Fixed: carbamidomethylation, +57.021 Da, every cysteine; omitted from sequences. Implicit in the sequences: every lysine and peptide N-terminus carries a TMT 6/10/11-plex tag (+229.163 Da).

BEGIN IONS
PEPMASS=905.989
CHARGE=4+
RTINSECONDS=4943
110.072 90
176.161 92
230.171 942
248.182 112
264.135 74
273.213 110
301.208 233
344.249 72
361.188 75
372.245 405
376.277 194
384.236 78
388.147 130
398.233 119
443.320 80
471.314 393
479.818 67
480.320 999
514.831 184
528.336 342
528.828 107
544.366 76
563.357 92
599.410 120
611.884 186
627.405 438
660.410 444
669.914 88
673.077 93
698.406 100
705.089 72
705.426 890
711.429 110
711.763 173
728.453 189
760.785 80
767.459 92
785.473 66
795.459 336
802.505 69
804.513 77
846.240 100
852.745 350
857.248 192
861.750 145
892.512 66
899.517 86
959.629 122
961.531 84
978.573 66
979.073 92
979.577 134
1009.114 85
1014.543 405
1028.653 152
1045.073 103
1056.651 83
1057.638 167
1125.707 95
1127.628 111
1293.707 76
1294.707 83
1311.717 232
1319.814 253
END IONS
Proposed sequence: AAVGVTGNDITT[Phospho]PPNKEPPPS[Phospho]PEKK
Conf.: 0.80
Other candidates: AAVGVTGNDIT[Phospho]TPPNKEPPPS[Phospho]PEKK, probability 0.20
Protein's organism: Mus musculus
Measured neutral mass: 3619.927 Da
Assigned peaks for the first candidate:
- tag ion, 230.171
- a1, 273.213
- b1, 301.208
- a2, 344.249
- b2, 372.245
- y1, 376.277
- int(TGND), 388.147
- a3, 443.320
- b3, 471.314
- y4(2+), 480.320
- y5-H3PO4(2+), 514.831
- b4, 528.336
- y6-H3PO4(2+), 563.357
- a5, 599.410
- y7-H3PO4(2+), 611.884
- b5, 627.405
- y8-H3PO4(2+), 660.410
- int(PNKE), 698.406
- b6, 728.453
- b7-H2O, 767.459
- b7, 785.473
- int(PPNKE), 795.459
- int(PPNKEP), 892.512
- b8, 899.517
- y4, 959.629
- y12-H3PO4(2+), 1009.114
- b9, 1014.543
- y5-H3PO4, 1028.653
- y13-H3PO4(2+), 1057.638
- y6-H3PO4, 1125.707
- b10, 1127.628
- b12-H3PO4, 1311.717
- y8-H3PO4, 1319.814

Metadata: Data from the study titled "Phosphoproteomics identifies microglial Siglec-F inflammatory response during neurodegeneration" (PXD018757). The sample was prepared from Mus musculus. The sample: method: TMT labelled, phosphopeptide enrichment, LC-MS/MS. Proteins were digested with trypsin. Fragmentation was carried out by HCD.